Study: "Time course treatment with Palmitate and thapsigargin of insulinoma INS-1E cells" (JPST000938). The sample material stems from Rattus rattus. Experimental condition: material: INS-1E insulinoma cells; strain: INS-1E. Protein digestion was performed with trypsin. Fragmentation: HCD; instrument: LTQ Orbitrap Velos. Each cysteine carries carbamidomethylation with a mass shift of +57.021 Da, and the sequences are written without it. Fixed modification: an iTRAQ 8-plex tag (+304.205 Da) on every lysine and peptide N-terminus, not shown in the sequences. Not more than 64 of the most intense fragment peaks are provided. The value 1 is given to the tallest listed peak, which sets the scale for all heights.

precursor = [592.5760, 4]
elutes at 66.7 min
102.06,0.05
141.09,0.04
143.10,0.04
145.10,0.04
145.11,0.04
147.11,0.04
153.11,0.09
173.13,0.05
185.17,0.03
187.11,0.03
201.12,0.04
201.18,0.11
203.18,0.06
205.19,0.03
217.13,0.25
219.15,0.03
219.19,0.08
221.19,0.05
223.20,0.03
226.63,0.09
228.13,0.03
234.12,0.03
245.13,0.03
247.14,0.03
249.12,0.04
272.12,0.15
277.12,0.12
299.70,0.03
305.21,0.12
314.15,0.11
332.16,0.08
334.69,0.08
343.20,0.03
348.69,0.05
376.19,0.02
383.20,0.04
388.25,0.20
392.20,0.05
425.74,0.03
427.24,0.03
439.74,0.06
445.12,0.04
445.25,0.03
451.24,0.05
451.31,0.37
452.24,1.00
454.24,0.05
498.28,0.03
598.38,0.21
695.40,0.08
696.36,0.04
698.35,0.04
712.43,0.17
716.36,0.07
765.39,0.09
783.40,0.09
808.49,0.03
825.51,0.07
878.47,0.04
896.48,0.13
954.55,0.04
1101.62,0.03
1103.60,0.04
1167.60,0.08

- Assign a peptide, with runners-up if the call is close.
  1. M(+15.99)PFSLVGDVFELNFK	99%

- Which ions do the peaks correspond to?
  * 102.06 = immonium E
* 173.13 = int. SL-CO
* 201.12 = int. SL
* 217.13 = int. PF-CO
* 219.15 = int. VF-CO
* 228.13 = int. LN
* 245.13 = int. PF
* 247.14 = int. VF
* 249.12 = int. FE-CO
* 272.12 = int. VGD
* 277.12 = int. FE
* 299.70 = y2^2
* 305.21 = intact tag
* 314.15 = int. PFS-H2O
* 332.16 = int. PFS
* 376.19 = int. VFE
* 445.25 = int. PFSL
* 451.31 = y1
* 452.24 = b1
* 598.38 = y2
* 695.40 = y3-NH3
* 696.36 = b3
* 712.43 = y3
* 765.39 = b4-H2O
* 783.40 = b4
* 808.49 = y4-NH3
* 825.51 = y4
* 878.47 = b5-H2O
* 896.48 = b5
* 954.55 = y5
* 1101.62 = y6
* 1103.60 = b8-CH4SO
* 1167.60 = b8